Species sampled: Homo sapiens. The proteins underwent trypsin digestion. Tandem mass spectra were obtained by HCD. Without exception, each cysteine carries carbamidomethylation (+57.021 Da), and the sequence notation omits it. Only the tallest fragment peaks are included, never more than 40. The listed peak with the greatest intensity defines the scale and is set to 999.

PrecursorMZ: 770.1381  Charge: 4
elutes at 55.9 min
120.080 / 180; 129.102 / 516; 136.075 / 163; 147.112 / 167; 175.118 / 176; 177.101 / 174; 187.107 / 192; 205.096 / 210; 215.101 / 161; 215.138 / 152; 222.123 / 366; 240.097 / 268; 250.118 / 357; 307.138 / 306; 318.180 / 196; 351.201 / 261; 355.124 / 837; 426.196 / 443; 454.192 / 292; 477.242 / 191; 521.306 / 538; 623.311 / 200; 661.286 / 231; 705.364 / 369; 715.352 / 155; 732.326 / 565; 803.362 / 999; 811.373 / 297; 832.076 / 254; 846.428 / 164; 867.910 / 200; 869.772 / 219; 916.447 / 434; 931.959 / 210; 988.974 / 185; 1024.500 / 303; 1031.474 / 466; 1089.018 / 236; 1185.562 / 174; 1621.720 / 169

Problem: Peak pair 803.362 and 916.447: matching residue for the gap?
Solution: Delta = 113.085; match: leucine or isoleucine (L/I) (residue mass 113.084).

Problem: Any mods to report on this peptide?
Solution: No modifications to list.

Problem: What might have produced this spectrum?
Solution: QQDVLGFLEANKIGFEEKDIAANEENR
Probability correct: 99%
Other contenders: none close

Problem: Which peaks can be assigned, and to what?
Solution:
mz,ion
120.08,Imm-F
175.12,y1
177.10,int. GF-CO
187.11,int. DV-CO
205.10,int. GF
215.10,int. DV
240.10,b2-NH3
318.18,int. LGF
355.12,b3-NH3
454.19,b4-NH3
623.31,b6-H2O
661.29,y5
732.33,y6
803.36,y7
811.37,y14^2
832.08,y22^3
867.91,y15^2
869.77,y23^3
916.45,y8
931.96,y16^2
988.97,y17^2
1024.50,y18^2
1031.47,y9
1089.02,y19^2
1621.72,y14